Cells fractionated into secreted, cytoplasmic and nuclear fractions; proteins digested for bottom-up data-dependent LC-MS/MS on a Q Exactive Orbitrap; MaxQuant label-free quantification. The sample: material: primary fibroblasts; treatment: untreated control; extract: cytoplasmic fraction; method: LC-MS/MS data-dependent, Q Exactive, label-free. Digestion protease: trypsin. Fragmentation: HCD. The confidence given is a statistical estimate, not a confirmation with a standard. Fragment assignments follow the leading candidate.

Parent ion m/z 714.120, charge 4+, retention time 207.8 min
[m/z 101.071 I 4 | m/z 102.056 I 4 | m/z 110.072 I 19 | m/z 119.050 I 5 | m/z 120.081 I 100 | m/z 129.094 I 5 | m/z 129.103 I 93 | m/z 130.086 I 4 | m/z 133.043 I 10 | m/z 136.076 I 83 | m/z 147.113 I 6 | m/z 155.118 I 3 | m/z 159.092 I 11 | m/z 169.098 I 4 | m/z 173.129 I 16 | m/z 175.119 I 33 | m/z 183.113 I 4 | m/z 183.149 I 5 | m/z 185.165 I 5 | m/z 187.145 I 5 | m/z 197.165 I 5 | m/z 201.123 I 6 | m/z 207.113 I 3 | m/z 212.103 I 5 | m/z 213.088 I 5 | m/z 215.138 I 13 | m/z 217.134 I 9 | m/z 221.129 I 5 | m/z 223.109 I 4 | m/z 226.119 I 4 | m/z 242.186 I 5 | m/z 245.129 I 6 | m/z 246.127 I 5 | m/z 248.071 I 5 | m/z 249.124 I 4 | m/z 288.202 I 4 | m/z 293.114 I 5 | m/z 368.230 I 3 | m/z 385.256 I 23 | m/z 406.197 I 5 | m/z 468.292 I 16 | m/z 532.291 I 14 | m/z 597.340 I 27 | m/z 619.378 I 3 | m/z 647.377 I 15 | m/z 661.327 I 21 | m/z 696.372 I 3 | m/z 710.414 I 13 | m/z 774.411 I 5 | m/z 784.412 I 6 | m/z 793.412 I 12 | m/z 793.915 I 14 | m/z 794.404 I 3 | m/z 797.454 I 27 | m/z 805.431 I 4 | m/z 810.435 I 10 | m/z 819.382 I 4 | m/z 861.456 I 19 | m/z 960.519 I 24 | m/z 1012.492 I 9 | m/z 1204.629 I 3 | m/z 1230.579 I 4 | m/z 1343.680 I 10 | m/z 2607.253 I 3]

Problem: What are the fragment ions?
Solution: E immonium 102.06 | F immonium 120.08 | Y immonium 136.08 | internal SL-CO 173.13 | y1 175.12 | internal SL-H2O 183.11 | internal SL 201.12 | internal NP 212.10 | internal PF-CO 217.13 | b2 242.19 | internal PF 245.13 | y2 288.20 | internal YE 293.11 | y3-NH3 368.23 | y3 385.26 | internal IYE 406.20 | y4-CH4SO 468.29 | y4 532.29 | a5 619.38 | b5 647.38 | y5 661.33 | y6-CH4SO 710.41 | y6 774.41 | b13-H2O(2+) 784.41 | b13(2+) 793.41 | b13(2+) iso1 793.92 | y7-CH4SO 797.45 | b6 810.44 | y7 861.46 | b8 1012.49 | y10-CH4SO 1204.63 | b11 1343.68

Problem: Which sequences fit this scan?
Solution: KIYEIYSDFALKNPFYSLEM(ox)PIR
Est. probability: 0.99